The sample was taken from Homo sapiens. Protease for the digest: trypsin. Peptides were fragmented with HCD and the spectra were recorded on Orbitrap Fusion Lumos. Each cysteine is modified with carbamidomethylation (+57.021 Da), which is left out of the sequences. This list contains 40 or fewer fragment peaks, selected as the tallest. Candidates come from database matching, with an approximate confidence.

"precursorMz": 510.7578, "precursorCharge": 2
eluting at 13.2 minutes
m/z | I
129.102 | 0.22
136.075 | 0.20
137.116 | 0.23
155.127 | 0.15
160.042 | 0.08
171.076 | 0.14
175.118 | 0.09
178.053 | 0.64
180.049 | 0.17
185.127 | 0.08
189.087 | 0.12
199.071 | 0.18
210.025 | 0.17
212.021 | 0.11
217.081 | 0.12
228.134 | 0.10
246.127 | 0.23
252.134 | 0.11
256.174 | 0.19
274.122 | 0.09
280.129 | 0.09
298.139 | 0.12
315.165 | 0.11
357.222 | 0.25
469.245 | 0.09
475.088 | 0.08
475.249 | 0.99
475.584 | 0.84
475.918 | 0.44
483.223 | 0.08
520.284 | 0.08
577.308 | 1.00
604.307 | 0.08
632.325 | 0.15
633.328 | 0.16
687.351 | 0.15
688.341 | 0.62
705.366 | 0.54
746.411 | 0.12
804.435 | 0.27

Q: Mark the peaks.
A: 155.127 is y1, 256.174 is y2, 357.222 is y3, 520.284 is y4, 577.308 is y5, 705.366 is y6, 804.435 is y7, 217.081 is b2, 137.116 is y1-H2O, 252.134 is y4-NH3^2+, 687.351 is y6-H2O, 688.341 is y6-NH3, 199.071 is b2-H2O, 298.139 is b3-H2O, 483.223 is b5-H2O, 189.087 is a2, 228.134 is internal VQ, 315.165 is internal SVQ, 136.075 is immonium Y

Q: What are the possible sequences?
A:
1. ESVQGYTTK(+8) [99%]

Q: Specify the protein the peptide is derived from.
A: Ubiquitin carboxyl-terminal hydrolase 10 (USP10, Q14694), residues 654 to 662.

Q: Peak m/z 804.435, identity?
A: m/z 804.435 corresponds to y7, i.e. the last 7 residues (VQGYTTK), charge 1+.

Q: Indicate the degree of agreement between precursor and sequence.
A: Calc. m/z 510.7580, error -0.4 ppm.